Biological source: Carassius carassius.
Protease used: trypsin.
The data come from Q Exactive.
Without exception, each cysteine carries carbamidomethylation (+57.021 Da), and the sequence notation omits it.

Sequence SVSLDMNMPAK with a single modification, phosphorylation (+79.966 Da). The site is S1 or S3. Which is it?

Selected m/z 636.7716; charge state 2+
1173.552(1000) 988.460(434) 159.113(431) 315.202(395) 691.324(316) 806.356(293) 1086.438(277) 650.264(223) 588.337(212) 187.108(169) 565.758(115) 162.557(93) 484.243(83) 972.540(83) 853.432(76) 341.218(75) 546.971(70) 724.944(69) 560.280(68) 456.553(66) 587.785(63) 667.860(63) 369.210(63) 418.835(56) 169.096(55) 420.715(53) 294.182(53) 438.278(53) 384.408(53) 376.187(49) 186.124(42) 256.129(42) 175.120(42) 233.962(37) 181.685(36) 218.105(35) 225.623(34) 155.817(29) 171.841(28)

On the basis of b2 at 187.108 and y9 at 1086.438, the site that fits is S3, not S1. S3 is the site: SVS[Phospho]LDMNMPAK.

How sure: 0.99
Fragment assignments:
159.11  a2
169.10  b2-H2O
187.11  b2
256.13  b3-H3PO4
315.20  y3
369.21  b4-H3PO4
484.24  b5-H3PO4
560.28  y5
587.79  precursor-H3PO4 2+
691.32  y6
806.36  y7
988.46  y9-H3PO4
1086.44  y9